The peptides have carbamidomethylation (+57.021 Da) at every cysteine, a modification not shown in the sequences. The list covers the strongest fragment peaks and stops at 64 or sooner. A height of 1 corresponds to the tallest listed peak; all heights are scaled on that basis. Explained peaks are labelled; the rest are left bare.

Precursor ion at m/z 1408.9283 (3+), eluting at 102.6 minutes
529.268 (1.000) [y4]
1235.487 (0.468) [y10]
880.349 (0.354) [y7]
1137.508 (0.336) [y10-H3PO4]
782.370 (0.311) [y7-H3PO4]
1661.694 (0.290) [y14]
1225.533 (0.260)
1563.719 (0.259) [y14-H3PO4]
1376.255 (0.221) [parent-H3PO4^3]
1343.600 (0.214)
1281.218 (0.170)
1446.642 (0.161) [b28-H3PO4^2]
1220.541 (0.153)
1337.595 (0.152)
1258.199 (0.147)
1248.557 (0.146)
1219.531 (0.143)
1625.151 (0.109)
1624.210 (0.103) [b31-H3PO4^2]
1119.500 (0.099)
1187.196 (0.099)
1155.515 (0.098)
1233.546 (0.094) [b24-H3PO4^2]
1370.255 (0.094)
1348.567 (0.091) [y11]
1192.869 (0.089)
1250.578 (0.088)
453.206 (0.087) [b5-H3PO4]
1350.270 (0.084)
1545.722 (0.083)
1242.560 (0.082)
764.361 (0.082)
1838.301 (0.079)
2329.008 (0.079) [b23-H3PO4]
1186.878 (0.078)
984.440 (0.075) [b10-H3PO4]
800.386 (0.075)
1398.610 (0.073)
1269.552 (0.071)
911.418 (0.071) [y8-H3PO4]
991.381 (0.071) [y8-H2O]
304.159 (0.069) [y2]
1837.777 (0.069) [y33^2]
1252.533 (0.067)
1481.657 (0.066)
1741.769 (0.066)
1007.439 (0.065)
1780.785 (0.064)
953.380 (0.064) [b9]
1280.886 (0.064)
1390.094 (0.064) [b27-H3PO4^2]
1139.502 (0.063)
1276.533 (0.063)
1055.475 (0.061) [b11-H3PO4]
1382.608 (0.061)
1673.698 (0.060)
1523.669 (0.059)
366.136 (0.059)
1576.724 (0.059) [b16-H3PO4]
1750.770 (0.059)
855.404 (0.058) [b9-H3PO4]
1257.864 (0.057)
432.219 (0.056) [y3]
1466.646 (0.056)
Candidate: ASQPS[+79.9663]PPAHEAGYSTLAQSYTSDHPSELPEEPSS[+79.9663]PQER
Assignment confidence: 0.70
Next best: AS[+79.9663]QPSPPAHEAGYSTLAQSYTSDHPSELPEEPSS[+79.9663]PQER (confidence 0.10); ASQPS[+79.9663]PPAHEAGYSTLAQSYTSDHPSELPEEPS[+79.9663]SPQER (confidence 0.05)
These differ only in where the modification sits.
Precursor neutral mass: 4223.763 Da

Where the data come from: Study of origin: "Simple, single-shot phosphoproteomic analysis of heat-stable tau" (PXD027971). The study covers Macaca mulatta and Rattus norvegicus. The proteins were cleaved with trypsin. Instrument of acquisition: Q Exactive.